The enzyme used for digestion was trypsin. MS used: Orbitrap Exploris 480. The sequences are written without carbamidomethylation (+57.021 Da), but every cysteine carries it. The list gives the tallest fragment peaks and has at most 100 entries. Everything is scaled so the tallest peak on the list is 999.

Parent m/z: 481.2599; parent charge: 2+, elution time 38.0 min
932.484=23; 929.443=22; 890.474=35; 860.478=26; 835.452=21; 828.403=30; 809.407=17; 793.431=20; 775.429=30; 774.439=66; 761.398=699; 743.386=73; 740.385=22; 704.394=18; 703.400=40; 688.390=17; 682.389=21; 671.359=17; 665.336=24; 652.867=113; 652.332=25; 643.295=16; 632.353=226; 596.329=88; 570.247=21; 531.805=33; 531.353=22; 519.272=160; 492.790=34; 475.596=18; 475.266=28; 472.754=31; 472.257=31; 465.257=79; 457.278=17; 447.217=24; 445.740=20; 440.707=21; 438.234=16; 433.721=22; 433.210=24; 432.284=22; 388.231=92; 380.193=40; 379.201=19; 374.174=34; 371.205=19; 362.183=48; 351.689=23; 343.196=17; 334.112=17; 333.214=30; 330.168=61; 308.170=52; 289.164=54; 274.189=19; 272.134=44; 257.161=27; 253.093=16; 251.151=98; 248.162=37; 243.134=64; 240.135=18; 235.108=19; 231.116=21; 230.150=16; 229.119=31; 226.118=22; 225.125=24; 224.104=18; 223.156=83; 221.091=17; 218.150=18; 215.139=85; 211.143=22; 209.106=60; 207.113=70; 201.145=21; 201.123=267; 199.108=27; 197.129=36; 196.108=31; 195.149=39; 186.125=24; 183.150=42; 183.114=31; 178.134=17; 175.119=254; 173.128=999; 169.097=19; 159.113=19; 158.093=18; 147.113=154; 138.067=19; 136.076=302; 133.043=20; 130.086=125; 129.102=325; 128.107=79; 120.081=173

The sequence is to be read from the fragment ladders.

Neutral mass 960.505 Da (precursor m/z 481.2599, 2+).

y ladder from the C-terminus, baseline water + proton = 19.018:
y1 175.119: +156.101 = R
y2 289.164: +114.045 = N
y3 388.231: +99.067 = V
y4 519.272: +131.041 = M
y5 632.353: +113.081 = L/I
y6 761.398: +129.045 = E
Last y ion to MH+: 200.11 = maybe L/I + S, or T + V; order not shown

From the N-terminus, the b series, with one proton (1.007) as its origin:
b2 201.123: +200.116 = maybe L/I + S, or T + V; order not shown
b3 330.168: +129.045 = E

That gives (200.116 Da)ELMVNR; these steps do not settle the rest. L is written for L/I.

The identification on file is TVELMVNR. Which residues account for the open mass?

Gap 200.116 -> TV (200.116)
Its calculated mass is 960.506 Da, and the precursor gives 960.505.

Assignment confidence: firm, 99%
Matched peaks: 158.093 = y1-NH3 | 173.128 = a2 | 175.119 = y1 | 183.114 = b2-H2O | 201.123 = b2 | 215.139 = internal EL-CO | 225.125 = internal EL-H2O | 229.119 = internal VE | 231.116 = internal MV | 243.134 = internal EL | 272.134 = y2-NH3 | 289.164 = y2 | 308.170 = y5-NH3(2+) | 330.168 = b3 | 371.205 = y3-NH3 | 374.174 = internal ELM | 388.231 = y3 | 472.257 = prec-H2O(2+) | 519.272 = y4 | 632.353 = y5 | 743.386 = y6-H2O | 761.398 = y6